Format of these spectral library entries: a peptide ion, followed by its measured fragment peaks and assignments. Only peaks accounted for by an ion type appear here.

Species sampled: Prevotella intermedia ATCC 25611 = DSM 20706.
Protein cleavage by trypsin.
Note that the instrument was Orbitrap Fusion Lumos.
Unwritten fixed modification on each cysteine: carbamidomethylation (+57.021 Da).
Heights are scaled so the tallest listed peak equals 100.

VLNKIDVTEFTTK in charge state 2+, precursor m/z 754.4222
120.081 15 immonium F
129.102 58 y1-H2O
130.086 11 y1-NH3
147.113 21 y1
185.165 56 a2
213.160 40 b2
228.134 8 int LN
243.145 48 int NK
248.161 23 y2
316.151 5 int DVT
327.203 19 b3
349.209 25 y3
356.229 18 int LNK
438.270 6 b4-NH3
455.298 9 b4
478.266 6 y4-H2O
496.277 25 y4
551.354 7 b5-NH3
568.383 23 b5
591.325 13 y10^2
625.322 9 y5
648.347 25 y11^2
683.411 11 b6
704.887 12 y12^2
726.367 32 y6
745.912 6 parent-NH3^2
746.414 10 parent-NH3^2 isotope
825.436 26 y7
922.451 9 y8-H2O
940.463 100 y8
1035.536 12 y9-H2O
1053.548 87 y9
1181.645 23 y10
1278.660 7 y11-NH3
1295.686 25 y11
Estimated probability: 0.99

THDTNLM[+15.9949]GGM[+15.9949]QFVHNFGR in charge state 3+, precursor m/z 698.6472
110.071 56 immonium H
120.080 68 immonium F
175.119 32 y1
232.140 21 y2
239.114 92 b2
315.659 23 y5^2
354.140 31 b3
379.210 19 y3
493.252 53 y4
630.311 100 y5
677.318 19 parent-CH4SO^3
682.316 24 b6
729.379 38 y6
876.448 38 y7
928.423 19 y16^2
1004.509 24 y8
1201.584 27 y11-CH4SO
Estimated probability: 0.99

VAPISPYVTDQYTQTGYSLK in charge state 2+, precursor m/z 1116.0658
130.086 13 y1-NH3
136.076 28 immonium Y
147.113 11 y1
169.097 13 int AP
183.149 100 int PI-CO
201.124 15 int IS
211.144 53 int PI
233.128 19 int PY-CO
261.124 40 int PY
268.166 33 b3
280.166 41 int PIS-H2O
298.177 89 int PIS
347.228 26 y3
348.156 25 int SPY
360.192 27 int PYV
461.240 13 int ISPY
510.293 16 y4
567.315 34 y5
668.365 31 y6
796.424 18 y7
897.470 40 y8
925.951 13 y16^2
1060.530 39 y9
1188.588 21 y10
1303.617 29 y11
1404.664 71 y12
1503.726 35 y13
1666.807 18 y14
1763.853 48 y15
1850.873 17 y16
1851.873 25 y16 isotope
Estimated probability: 0.99

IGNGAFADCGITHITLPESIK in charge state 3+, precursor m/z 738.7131
110.071 41 immonium H
120.080 44 immonium F
129.102 43 y1-H2O
130.086 19 y1-NH3
143.118 12 a2
147.113 34 y1
171.113 22 b2
172.071 21 int GN
183.113 10 int SI-H2O
191.118 14 int AF-CO
201.123 12 int SI
219.113 11 int AF
229.093 14 int GNG
243.109 24 int NGA
260.197 14 y2
285.157 10 b3
296.123 13 int PES-H2O
300.130 20 int GNGA
314.135 21 int PES
347.229 11 y3
352.199 10 int ITH
427.218 13 int LPES
519.303 12 y9^2
573.325 100 y5
686.408 19 y6
734.896 27 y13^2
735.397 29 y13^2 isotope
787.457 40 y7
792.411 24 y14^2
827.927 53 y15^2
900.539 30 y8
901.462 70 y16^2
936.984 24 y17^2
965.494 15 y18^2
965.992 22 y18^2 isotope
1037.600 24 y9
1051.025 22 y20^2
1138.647 35 y10
1308.757 13 y12
1309.757 17 y12 isotope
Estimated probability: 0.99